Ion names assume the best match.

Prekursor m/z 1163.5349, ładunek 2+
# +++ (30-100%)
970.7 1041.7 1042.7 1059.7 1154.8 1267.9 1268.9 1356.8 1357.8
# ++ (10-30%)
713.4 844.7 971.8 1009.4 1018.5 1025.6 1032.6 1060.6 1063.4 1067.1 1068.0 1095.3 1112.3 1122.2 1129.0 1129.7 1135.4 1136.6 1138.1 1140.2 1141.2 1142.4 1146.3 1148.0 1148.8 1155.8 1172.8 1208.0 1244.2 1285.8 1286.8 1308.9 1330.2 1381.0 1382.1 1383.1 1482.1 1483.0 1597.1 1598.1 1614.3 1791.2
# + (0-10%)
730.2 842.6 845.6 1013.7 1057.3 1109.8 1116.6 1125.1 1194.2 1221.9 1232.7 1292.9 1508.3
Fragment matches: 842.6 y8; 970.7 y10 +GA; 1041.7 y11 +A; 1267.9 y13 +IL; 1381.0 y14 +I; 1482.1 y15 +T; 1597.1 y16 +D; 1791.2 y18 +GH; 1059.7 b9; 1172.8 b10 +I; 1285.8 b11 +L; 1356.8 b12 +A; 713.4 b6-NH3 or y7; 971.8 y10 isotope; 1042.7 y11 isotope; 1060.6 b9 isotope; 1268.9 y13 isotope; 1357.8 b12 isotope; 1483.0 y15 isotope
Peptide: YQDEGHDTIILAGAEYGSGSSR
P(correct): 99%
Mods: none
Chemical formula: C98H148N28O38
Monoisotopic mass: 2325.0509 Da
Precursor error: +1.9 ppm
Cleavages seen: 9 of 21
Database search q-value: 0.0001

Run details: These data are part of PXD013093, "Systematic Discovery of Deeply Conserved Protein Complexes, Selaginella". Organism of origin: Selaginella moellendorffii. Recorded for this sample: run type: fraction series; material: green tissue; extract: native protein extract, size exclusion chromatography; fraction: SEC fraction 26. Protease used: trypsin. Instrument used: Orbitrap Fusion Lumos. The fragment scans are low resolution (about ±0.5 m/z).